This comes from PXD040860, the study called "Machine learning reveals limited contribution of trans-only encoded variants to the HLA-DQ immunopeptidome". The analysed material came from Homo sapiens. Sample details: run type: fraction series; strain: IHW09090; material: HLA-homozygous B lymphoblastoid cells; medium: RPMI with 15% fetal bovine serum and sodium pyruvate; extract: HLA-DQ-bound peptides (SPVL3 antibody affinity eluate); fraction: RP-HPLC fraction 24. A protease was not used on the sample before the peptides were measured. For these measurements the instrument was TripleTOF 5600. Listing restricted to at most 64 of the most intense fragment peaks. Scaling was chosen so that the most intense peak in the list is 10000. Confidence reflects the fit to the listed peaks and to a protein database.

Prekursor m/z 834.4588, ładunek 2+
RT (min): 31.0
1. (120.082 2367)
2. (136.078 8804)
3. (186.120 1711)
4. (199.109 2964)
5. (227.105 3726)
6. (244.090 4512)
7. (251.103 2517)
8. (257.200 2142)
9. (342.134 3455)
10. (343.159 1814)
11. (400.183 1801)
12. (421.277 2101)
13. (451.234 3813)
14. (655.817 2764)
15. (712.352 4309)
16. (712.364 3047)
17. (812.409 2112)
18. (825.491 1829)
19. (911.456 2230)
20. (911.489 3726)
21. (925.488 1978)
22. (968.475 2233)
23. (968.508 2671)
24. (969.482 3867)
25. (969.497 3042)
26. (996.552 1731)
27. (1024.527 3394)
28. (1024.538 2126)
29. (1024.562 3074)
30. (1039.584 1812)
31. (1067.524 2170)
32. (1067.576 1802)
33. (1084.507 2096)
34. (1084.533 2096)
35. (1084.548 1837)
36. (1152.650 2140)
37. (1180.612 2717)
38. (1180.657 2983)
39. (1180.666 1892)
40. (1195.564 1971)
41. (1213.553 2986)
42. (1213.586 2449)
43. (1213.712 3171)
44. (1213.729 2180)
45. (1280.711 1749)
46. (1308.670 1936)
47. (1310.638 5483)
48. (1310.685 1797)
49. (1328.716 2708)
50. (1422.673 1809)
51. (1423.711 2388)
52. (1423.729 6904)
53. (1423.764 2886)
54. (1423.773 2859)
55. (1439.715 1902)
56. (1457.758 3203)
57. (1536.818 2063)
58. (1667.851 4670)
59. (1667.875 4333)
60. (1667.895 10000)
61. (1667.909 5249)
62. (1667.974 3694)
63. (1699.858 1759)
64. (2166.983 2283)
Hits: {"LPEDGSGRIVGVQDLL": "fairly confident"}
Modifications: none; Elemental formula: C72H122N20O25; Calculated mass: 1666.8890 Da; Precursor mass error: +8.4 ppm; Bonds covered: 9 of 15; Protein: Elongator complex protein 1 (ELP1, O95163); Precursor neutral mass: 1666.903 Da; Order taken from the database: L1-P2, G5-I9, G11-V12
Identified fragments: b14++ (712.36) | b9 (925.49) | a10 (996.55) | b10 (1024.54) | b12 (1180.61) | y12 (1213.71) | b13 (1308.67) | y13-H2O (1310.69) | y13 (1328.72) | b14 (1423.71) | y14 (1457.76) | b15 (1536.82) | p (1667.90)